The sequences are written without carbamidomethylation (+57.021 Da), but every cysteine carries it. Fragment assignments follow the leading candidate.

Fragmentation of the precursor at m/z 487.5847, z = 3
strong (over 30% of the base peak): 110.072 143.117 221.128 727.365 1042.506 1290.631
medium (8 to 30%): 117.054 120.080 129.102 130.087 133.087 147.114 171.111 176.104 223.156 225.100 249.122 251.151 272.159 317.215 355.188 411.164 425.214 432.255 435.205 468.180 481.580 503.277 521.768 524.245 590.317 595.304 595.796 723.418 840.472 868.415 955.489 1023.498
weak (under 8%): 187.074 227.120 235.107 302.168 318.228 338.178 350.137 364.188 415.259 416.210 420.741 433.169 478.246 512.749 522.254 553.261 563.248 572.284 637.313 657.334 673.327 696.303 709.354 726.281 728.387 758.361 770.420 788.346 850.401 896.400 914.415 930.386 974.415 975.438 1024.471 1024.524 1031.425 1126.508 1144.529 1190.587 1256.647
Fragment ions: 110.07 H immonium, 120.08 F immonium, 129.10 y1-H2O, 130.09 y1-NH3, 143.12 a2, 147.11 y1, 171.11 b2, 221.13 internal-TF-CO, 223.16 internal-LH-CO, 225.10 internal-HS, 235.11 internal-FS, 249.12 internal-TF, 251.15 internal-LH, 272.16 b3, 317.22 y3, 350.14 internal-FSD, 355.19 y7-H2O++, 364.19 y7++, 411.16 internal-HSAD, 420.74 y8++, 478.25 y9++, 481.58 p-H2O+++, 503.28 y5, 512.75 y10-H2O++, 521.77 y10++, 590.32 y6, 595.30 y11++, 637.31 y12-NH3++, 709.35 y7-H2O, 727.37 y7, 840.47 y8, 955.49 y9, 1024.52 y10-H2O, 1042.51 y10, 1126.51 b11-H2O, 1144.53 b11, 1290.63 y12
Proposed sequence: AVTFSDLHSADGLK
Probability correct: 0.99
Chemical formula: C64H101N17O22
Calculated mass: 1459.7307 Da
Precursor mass error: +1.1 ppm
Cleavages seen: 10 of 13
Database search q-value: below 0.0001
Neutral mass: 1459.732 Da
Residues whose order the peaks leave open: A1-V2, A10-D11, G12-L13

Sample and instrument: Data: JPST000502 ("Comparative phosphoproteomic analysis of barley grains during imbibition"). Recorded for this sample: organism: Hordeum vulgare; strain: Golden Promise; material: embryo; extract: phosphopeptide enrichment (HAMMOC, titania). The sample was digested using trypsin. MS used: TripleTOF 5600.